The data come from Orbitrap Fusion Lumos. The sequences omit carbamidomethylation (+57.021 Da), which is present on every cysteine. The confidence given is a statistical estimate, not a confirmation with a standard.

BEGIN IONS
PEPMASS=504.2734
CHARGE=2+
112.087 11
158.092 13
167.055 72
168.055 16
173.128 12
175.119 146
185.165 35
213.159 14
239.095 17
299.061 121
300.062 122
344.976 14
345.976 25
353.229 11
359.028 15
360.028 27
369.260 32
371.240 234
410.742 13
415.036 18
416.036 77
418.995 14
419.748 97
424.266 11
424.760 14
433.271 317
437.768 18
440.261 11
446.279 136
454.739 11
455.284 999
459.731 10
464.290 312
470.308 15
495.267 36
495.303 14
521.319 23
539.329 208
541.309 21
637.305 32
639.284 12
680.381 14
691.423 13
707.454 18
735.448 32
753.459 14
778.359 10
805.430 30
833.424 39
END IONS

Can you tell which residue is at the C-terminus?
R (arginine).

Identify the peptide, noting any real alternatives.
VIRTS[Phospho]PVR (99%)

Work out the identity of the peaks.
R-NH3 immonium at 112.09, y1-NH3 at 158.09, y1 at 175.12, a2 at 185.17, b2 at 213.16, y3-H2O at 353.23, b3 at 369.26, y3 at 371.24, y4-H3PO4 at 440.26, y7^2+ at 454.74, precursor-H3PO4^2+ at 455.28, b4 at 470.31, precursor-H2O^2+ at 495.27, b5-H3PO4 at 539.33, y5-H3PO4 at 541.31, b5 at 637.31, y5 at 639.28, b7-H3PO4 at 735.45, y6-NH3 at 778.36, a7 at 805.43, b7 at 833.42

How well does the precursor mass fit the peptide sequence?
The m/z should be 504.2735 in theory, so the error is -0.2 ppm.

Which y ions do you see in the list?
y1, y3, y5 and y7.